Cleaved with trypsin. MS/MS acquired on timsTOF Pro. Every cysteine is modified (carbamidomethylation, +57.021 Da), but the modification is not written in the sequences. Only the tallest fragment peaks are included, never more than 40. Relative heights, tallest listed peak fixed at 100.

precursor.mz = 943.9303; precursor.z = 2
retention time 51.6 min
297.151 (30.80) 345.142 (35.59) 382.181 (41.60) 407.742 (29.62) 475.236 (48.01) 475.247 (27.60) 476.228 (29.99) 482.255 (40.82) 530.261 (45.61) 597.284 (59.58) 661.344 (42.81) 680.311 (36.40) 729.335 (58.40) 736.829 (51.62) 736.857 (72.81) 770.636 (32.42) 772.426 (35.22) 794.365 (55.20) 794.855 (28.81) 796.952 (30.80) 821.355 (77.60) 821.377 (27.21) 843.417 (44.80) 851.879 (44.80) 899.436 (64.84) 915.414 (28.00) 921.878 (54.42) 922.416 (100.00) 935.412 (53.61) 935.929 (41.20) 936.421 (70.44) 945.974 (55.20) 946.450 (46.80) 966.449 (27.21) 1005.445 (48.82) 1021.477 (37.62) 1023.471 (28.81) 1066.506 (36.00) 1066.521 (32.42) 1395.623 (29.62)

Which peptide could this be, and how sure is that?
ALDDLNSHVTCSVYHR (0.99)

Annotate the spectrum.
y7	922.416
y12++	736.857
y15-H2O++	899.436
b7	729.335
y13++	794.365
precursor-NH3++	935.412
y3	475.236
y14++	851.879
y5	661.344
y8	1021.477
y11++	680.311
b10	1066.521
b13-NH3	1395.623
y6	821.377

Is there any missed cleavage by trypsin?
Missed sites: 0.